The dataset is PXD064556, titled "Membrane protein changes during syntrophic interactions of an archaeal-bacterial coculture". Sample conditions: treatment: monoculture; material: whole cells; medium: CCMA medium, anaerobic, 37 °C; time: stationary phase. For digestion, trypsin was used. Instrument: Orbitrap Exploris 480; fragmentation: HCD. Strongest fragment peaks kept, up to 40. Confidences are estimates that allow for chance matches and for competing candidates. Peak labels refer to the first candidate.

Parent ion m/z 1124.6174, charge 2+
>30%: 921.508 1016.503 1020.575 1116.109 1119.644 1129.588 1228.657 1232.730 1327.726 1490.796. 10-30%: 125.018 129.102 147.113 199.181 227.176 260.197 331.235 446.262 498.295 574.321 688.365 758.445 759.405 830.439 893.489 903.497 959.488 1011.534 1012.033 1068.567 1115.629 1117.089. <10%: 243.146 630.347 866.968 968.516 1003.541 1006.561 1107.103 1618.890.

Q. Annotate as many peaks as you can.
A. y1 +K 147.113 | y2 +I 260.197 | y3 +A 331.235 | y4 +D 446.262 | y6 +GA 574.321 | y7 +N 688.365 | y8 +A 759.405 | y9 +A 830.439 | y10 +E 959.488 | y11 +G 1016.503 | y12 +I 1129.588 | y13 +V 1228.657 | y14 +V 1327.726 | y15 +Y 1490.796 | y16 +K 1618.890 | y17^2+ +N 866.968 | y20^2+ +STT 1011.534 | b2 +IL 227.176 | b6 630.347 | b7 +K 758.445 | b8 +Y 921.508 | b9 +V 1020.575 | b10 +V 1119.644 | b11 +I 1232.730 | y1-H2O 129.102 | b5-H2O 498.295 | b8-H2O 903.497 | b9-NH3 1003.541 | a2 199.181 | prec-NH3^2+ 1116.109 | int NK 243.146 | y20^2+ iso1 1012.033

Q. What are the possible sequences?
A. {"ILSTTNKYVVIGEAANGADAIK": 0.99}